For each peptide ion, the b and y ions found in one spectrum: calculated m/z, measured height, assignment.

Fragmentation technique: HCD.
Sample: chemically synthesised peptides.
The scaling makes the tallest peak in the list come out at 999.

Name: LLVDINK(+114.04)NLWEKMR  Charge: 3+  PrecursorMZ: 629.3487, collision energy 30
175.119 | 70 y1
227.175 | 390 b2
306.159 | 60 y2
326.244 | 20 b3
375.192 | 10 y5^2+
434.254 | 60 y3
441.271 | 20 b4
488.755 | 10 y7^2+
563.297 | 80 y4
609.824 | 70 y8^2+
666.846 | 220 y9^2+
723.388 | 270 y10^2+
749.376 | 140 y5
780.901 | 639 y11^2+
830.435 | 999 y12^2+
862.460 | 60 y6
886.977 | 190 y13^2+
976.503 | 100 y7
1218.641 | 30 y8
1332.684 | 30 y9

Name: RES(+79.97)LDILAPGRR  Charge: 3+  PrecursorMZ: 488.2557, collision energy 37
175.119 | 879 y1
243.151 | 659 y4^2+
278.669 | 370 y5^2+
286.151 | 210 b2
335.211 | 110 y6^2+
388.242 | 80 y3
391.753 | 719 y7^2+
485.294 | 999 y4
505.809 | 70 y9^2+
556.331 | 480 y5
669.415 | 150 y6
681.260 | 519 b5
794.344 | 290 b6
907.428 | 80 b7

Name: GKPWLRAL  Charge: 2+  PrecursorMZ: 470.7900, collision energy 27
132.102 | 20 y1
186.124 | 260 b2
359.240 | 20 y3
378.232 | 999 y6^2+
442.279 | 10 y7^2+
472.324 | 110 y4
658.404 | 150 y5
738.441 | 10 b6
755.456 | 979 y6